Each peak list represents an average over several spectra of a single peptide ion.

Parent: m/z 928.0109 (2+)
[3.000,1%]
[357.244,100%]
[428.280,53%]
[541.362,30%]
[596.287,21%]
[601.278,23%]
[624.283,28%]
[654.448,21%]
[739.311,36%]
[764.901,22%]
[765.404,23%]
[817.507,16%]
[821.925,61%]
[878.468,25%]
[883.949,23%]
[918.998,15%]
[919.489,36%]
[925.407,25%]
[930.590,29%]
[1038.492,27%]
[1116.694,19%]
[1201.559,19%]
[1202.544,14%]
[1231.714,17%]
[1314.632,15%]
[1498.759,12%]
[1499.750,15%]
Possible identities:
1) VLNC[Carbamidomethyl]HDSVIYILAPLK, probability 99%
Modified residues: carbamidomethylation on C4
Share of listed intensity explained: 97%
Bonds covered: 11 of 15
Residues the ladder does not order: C4-H5, S7-V8, P14-K16
Ions assigned: 357.244 = y(3), 428.280 = y(4), 541.362 = y(5), 596.287 = a(5), 601.278 = b(10)²⁺, 624.283 = b(5), 654.448 = y(6), 739.311 = b(6), 764.901 = y(13)²⁺, 765.404 = y(13)²⁺ iso1, 817.507 = y(7), 821.925 = y(14)²⁺, 878.468 = y(15)²⁺, 918.998 = precursor-H2O²⁺, 919.489 = precursor-NH3²⁺, 925.407 = b(8), 930.590 = y(8), 1038.492 = b(9), 1116.694 = y(10), 1201.559 = b(10), 1202.544 = b(10) iso1, 1231.714 = y(11), 1314.632 = b(11), 1498.759 = b(13), 1499.750 = b(13) iso1

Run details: Source species: Zea mays. Fragmentation type: CID.